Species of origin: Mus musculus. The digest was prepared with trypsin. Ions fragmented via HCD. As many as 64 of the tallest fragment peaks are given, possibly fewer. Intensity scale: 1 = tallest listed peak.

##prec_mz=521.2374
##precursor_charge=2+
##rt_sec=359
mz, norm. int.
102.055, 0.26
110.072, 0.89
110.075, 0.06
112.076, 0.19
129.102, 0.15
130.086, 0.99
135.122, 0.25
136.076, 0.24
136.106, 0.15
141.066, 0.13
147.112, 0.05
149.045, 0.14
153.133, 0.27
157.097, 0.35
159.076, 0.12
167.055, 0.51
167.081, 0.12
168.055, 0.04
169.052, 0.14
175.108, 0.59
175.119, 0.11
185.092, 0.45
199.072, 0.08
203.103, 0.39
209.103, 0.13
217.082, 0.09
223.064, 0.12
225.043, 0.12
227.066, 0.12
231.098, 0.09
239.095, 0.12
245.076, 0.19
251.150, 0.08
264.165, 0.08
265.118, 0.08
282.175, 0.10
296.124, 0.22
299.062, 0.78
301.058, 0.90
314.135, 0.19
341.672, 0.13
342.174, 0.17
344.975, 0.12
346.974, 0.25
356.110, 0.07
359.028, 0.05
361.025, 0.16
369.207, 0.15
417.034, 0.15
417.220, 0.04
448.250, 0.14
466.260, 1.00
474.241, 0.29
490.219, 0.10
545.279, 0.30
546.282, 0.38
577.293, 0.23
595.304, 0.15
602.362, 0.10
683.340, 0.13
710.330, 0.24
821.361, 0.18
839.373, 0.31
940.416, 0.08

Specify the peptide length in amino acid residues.
Its length is 9 residues.

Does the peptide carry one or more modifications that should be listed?
Yes; a heavy SILAC label on K9.

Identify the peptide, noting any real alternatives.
{"TTEDEPSEK[+6.0201]": "99%"}

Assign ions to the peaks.
ion	m/z
y4	466.26
a2	175.11
b2-H2O	185.09
b2	203.10
y7	839.37
y1	153.13
Imm-E	102.06
y1-H2O	135.12
y6	710.33
y5-H2O	577.29
b3-H2O	314.14
y7-H2O	821.36
y5	595.30
y1-NH3	136.11
y3	369.21
y4-H2O	448.25
y2	282.18
y2-H2O	264.17
y8	940.42

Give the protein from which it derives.
Fructose-1,6-bisphosphatase isozyme 2 (Fbp2, P70695), residues 143 to 151.

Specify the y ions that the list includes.
y1, y2, y3, y4, y5, y6, y7 and y8.

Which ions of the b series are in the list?
b2.